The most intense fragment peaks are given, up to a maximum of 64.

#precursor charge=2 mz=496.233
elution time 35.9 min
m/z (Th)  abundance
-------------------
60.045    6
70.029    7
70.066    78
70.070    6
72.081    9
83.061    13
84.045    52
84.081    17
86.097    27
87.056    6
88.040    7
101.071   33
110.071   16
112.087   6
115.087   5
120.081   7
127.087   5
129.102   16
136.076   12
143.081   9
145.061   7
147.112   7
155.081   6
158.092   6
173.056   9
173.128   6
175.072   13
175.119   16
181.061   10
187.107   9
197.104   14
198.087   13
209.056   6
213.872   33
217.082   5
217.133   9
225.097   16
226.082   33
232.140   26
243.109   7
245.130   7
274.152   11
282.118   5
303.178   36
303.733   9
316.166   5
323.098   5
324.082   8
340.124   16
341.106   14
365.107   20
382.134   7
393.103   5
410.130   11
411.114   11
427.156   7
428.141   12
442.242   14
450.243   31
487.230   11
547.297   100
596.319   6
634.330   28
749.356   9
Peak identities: y1 = 175.119, y2 = 232.140, y3 = 303.178, y4 = 450.243, y5 = 547.297, y5++ = 274.152, y6 = 634.330, y7 = 749.356, b2 = 243.109, y1-NH3 = 158.092, b2-H2O = 225.097, b2-NH3 = 226.082, b3-H2O = 340.124, b3-NH3 = 341.106, b4-H2O = 427.156, b4-NH3 = 428.141, a1 = 101.071, precursor-H2O++ = 487.230, PF-CO internal = 217.133, PF internal = 245.130, PFA internal = 316.166, Imm-S = 60.045, Imm-P = 70.066, Imm-Q-NH3 = 84.045, Imm-N = 87.056, Imm-D = 88.040, Imm-R-NH3 = 112.087, Imm-F = 120.081
Top candidate: QNDSPFAGR (prob. 99%)
Elemental formula: C41H62N14O15
Monoisotopic mass: 990.4519 Da
Matched intensity: 61%
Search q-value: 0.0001
Taxon: Fructobacillus tropaeoli

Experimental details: Species: Fructobacillus tropaeoli. Sample conditions: strain: CRL 2034; material: cell-free extract; medium: MRSf; time: 24 h growth; extract: size-exclusion chromatography selenium peak fraction, trypsin digest. Digestion of the proteins employed trypsin. Data were collected with HCD fragmentation on Q Exactive HF.